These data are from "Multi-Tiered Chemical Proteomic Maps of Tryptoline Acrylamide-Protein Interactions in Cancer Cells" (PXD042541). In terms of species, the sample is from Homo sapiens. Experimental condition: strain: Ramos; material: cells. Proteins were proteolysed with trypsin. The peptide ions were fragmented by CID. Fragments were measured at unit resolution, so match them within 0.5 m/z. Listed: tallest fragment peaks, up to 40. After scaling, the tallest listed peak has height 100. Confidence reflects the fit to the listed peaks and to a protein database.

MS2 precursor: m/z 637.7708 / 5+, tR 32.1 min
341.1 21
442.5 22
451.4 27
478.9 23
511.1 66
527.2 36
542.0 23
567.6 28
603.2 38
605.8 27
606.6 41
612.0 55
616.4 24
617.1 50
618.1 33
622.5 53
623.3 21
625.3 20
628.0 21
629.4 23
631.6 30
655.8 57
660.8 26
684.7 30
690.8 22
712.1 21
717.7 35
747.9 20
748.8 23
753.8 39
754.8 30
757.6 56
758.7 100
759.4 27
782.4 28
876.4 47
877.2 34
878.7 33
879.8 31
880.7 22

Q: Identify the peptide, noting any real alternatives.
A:
1. [TMTpro]-K[TMTpro]SLDEQANQENDALHK[TMTpro]K[TMTpro] | almost certain

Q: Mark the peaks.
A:
| m/z | ion |
|---|---|
| 442.5 | y2^2+ |
| 451.4 | y1 |
| 511.1 | y3^2+ |
| 567.6 | y4^2+ |
| 690.8 | b7^2+ |
| 712.1 | y13^3+ |
| 717.7 | y7^2+ |
| 747.9 | b8^2+ |
| 876.4 | b10^2+ |

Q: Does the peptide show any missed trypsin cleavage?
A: Uncut after K1 and K16; total 2.

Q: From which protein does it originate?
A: GTP-binding protein 10 (GTPBP10, A4D1E9), residues 341 to 357.

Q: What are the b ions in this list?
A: b7, b8 and b10.